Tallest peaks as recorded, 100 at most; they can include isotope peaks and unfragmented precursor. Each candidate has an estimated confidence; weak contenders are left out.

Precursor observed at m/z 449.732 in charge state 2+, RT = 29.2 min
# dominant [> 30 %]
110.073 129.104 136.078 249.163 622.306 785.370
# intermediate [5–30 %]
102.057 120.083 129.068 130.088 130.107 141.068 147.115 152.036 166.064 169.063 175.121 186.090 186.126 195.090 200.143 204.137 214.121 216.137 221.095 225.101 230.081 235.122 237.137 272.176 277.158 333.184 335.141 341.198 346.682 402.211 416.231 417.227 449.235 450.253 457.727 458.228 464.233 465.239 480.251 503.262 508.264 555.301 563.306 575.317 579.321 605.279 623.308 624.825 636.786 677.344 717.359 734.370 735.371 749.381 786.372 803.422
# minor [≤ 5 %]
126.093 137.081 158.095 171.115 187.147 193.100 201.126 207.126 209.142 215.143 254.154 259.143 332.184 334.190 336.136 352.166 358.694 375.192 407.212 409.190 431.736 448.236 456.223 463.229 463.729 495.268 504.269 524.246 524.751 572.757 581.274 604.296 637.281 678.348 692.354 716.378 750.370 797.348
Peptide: IYNTMTR
Posterior probability: 98%
Next best: none in contention
Modified residues: none
Chemical formula: C38H63N11O12S
Species: Carnobacterium maltaromaticum
Neutral mass: 897.449 Da
Order taken from the database: M5-T6
Fragment annotation:
mz,ion
175.121,y1
407.212,y3
508.264,y4
622.306,y5
785.370,y6
277.158,b2
158.095,y1-NH3
604.296,y5-H2O
605.279,b5-H2O
249.163,a2
136.078,imm(Y)
137.081,imm(Y) iso1
623.308,y5 iso1
786.372,y6 iso1

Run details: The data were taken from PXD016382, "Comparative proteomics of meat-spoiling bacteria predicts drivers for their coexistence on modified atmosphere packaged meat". The sample: material: bacterial cells; medium: meat simulation medium; time: exponential growth phase. Digestion: trypsin. How were the spectra acquired? On Q Exactive HF-X, using HCD.